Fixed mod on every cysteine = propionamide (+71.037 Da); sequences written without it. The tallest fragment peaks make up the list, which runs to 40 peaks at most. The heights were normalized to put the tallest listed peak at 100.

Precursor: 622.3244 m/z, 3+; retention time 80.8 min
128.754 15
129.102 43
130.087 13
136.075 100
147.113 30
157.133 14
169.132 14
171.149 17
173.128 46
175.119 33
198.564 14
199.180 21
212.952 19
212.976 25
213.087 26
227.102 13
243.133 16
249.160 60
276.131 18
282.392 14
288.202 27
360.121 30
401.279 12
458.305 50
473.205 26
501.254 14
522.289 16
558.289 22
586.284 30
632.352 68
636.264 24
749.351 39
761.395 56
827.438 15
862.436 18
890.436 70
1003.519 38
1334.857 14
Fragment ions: 136.075 -> imm Y | 175.119 -> y1 | 213.087 -> PD internal | 243.133 -> LE internal | 249.160 -> a2 | 288.202 -> y2 | 360.121 -> PDM(ox) internal | 458.305 -> y4 | 473.205 -> LPDM(ox) internal | 586.284 -> PDM(ox)LL internal | 632.352 -> y5 | 636.264 -> b5 | 749.351 -> b6 | 761.395 -> y6 | 862.436 -> b7 | 890.436 -> y7 | 1003.519 -> y8
Possible sequences:
- YLPDM(ox)LLLEECGLLR (almost certain, 99%)
Modifications: oxidation on M5 | Calculated monoisotopic mass: 1863.9474 Da | Precursor mass error: +2.1 ppm | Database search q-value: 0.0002 | Source protein: Catechol O-methyltransferase (COMT, A7MBI7) | Protein positions: 198-212 | Organism: Bos taurus | Precursor neutral mass: 1863.951 Da | Order not fixed by the main ion series: Y1-M5, G12-L13

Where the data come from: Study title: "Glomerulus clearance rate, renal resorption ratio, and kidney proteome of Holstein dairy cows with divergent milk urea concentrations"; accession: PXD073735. The sample was taken from Bos taurus. Sample details: strain: German Holstein; material: kidney cortex and medulla; medium: total mixed ration, 15% crude protein. Digest: trypsin. Data acquired on Q Exactive HF.